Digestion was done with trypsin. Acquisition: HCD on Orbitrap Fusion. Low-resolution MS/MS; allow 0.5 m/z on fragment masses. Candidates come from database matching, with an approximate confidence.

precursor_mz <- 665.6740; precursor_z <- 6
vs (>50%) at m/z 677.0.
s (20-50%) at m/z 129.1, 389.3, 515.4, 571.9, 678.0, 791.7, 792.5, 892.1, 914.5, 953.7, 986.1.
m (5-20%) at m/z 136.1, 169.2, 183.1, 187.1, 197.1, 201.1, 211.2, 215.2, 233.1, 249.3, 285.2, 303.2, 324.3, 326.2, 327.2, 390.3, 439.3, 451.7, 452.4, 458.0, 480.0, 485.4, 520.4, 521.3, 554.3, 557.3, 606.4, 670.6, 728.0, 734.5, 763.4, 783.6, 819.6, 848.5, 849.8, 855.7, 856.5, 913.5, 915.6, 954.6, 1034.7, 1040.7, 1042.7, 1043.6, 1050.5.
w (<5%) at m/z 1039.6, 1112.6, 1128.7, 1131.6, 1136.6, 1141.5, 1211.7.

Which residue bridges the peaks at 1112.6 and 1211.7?
The distance between the peaks is 99.1, which fits the residue mass of valine (V), 99.1.

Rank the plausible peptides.
WHNLPAHQGAVQDQPYQLPVEIDPLIASNTGMHRR
Estimated probability: 0.99
Lower-ranked matches: n/a

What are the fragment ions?
- 136.1: Y immonium
- 324.3: b2
- 480.0: y8^2
- 515.4: y9^2
- 571.9: y10^2
- 606.4: b11^2
- 670.6: b12^2
- 677.0: y12^2
- 728.0: b13^2 or b19^3
- 734.5: y13^2
- 855.7: y15^2
- 953.7: y17^2
- 986.1: b17^2
- 1042.7: b18^2
- 1112.6: b10
- 1131.6: b20-H2O^2
- 1211.7: b11

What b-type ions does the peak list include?
b2, b10, b11, b12, b17 and b18.

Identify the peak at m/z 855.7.
m/z 855.7 corresponds to y15^2, i.e. the last 15 residues (EIDPLIASNTGMHRR), charge 2+.

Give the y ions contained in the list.
y8, y9, y10, y12, y13, y15 and y17.

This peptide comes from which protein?
Lipopolysaccharide-responsive and beige-like anchor protein (LRBA, P50851), residues 2550 to 2584.